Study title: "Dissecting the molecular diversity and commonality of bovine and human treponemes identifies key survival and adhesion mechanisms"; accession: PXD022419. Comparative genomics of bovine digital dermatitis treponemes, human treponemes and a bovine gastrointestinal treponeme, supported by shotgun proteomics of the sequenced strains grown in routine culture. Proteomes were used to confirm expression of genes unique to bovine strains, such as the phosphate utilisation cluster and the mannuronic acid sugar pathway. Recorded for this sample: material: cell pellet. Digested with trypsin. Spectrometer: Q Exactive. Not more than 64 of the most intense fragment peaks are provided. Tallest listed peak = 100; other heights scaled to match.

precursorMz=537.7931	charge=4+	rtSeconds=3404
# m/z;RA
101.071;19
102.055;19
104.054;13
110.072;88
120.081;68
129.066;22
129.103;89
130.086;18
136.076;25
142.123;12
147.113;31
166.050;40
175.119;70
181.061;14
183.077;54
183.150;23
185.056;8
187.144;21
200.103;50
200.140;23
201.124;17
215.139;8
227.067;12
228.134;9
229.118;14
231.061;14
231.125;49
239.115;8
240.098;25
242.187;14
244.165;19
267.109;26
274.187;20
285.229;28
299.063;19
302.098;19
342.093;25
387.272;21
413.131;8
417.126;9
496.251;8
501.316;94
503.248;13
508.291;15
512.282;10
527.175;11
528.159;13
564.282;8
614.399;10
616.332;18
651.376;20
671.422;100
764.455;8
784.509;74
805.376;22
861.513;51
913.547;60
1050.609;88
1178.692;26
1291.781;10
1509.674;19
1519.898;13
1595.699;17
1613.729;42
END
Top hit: AQQDDADILKHELGINLVR
Certainty: high, 99%
PTMs: none | Elemental formula: C92H154N28O31 | Theoretical neutral mass: 2147.1335 Da | Precursor mass error: +4.6 ppm | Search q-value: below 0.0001 | From protein: Beta-galactosidase (lacZ, A0A0B7GXG2) | Protein positions: 312-330 | Order not fixed by the main ion series: A1-Q2, Q3-A6, D7-I8
Annotation:
| m/z | ion |
|---|---|
| 175.119 | y1 |
| 274.187 | y2 |
| 387.272 | y3 |
| 501.316 | y4 |
| 614.399 | y5 |
| 671.422 | y6 |
| 784.509 | y7 |
| 913.547 | y8 |
| 1050.609 | y9 |
| 1178.692 | y10 |
| 1291.781 | y11 |
| 1519.898 | y13 |
| 200.103 | b2 |
| 183.077 | b2-NH3 |
| 200.140 | int. IN-CO |
| 201.124 | int. DI-CO |
| 228.134 | int. IN |
| 229.118 | int. DI |
| 231.061 | int. DD |
| 239.115 | int. HE-CO |
| 242.187 | int. LK |
| 267.109 | int. HE |
| 302.098 | int. DDA |
| 417.126 | int. DDAD |
| 508.291 | int. LKHE |
| 101.071 | imm Q |
| 102.055 | imm E |
| 110.072 | imm H |